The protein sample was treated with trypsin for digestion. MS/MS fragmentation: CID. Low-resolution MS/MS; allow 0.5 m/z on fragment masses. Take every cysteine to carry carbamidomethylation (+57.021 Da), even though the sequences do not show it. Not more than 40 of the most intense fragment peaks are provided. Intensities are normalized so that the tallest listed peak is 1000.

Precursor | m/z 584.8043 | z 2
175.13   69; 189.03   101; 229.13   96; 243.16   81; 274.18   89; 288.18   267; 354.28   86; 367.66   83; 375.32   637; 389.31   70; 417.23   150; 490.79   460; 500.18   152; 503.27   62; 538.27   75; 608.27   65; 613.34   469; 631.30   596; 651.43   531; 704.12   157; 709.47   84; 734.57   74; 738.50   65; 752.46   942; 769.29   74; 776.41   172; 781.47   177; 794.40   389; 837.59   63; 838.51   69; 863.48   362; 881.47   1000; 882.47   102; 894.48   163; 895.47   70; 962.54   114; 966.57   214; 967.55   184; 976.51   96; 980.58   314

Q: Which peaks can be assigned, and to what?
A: 175.13 -> y1+ +R; 375.32 -> y3+ +SI; 538.27 -> y4+ +Y; 651.43 -> y5+ +L; 752.46 -> y6+ +T; 881.47 -> y7+ +E; 980.58 -> y8+ +V; 490.79 -> y8++; 189.03 -> b2+ +GM; 417.23 -> b4+ +VE; 631.30 -> b6+ +TL; 794.40 -> b7+ +Y; 734.57 -> y6-H2O+; 962.54 -> y8-H2O+; 500.18 -> b5-H2O+; 613.34 -> b6-H2O+; 776.41 -> b7-H2O+; 863.48 -> b8-H2O+; 976.51 -> b9-H2O+; 389.31 -> a4+; 966.57 -> a9+; 288.18 -> b3+ or y2+; 882.47 -> y7+ M+1

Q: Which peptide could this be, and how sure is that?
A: GMVETLYSIR
Confidence: 0.99

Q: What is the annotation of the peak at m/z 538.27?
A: You are looking at y4+ at m/z 538.27, which corresponds to the last 4 residues (YSIR), charge 1+.

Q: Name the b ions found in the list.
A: b2, b4, b6 and b7.

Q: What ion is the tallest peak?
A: The m/z 881.47 peak is y7+, meaning the last 7 residues (ETLYSIR), charge 1+.

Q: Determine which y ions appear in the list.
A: y1, y3, y4, y5, y6, y7 and y8.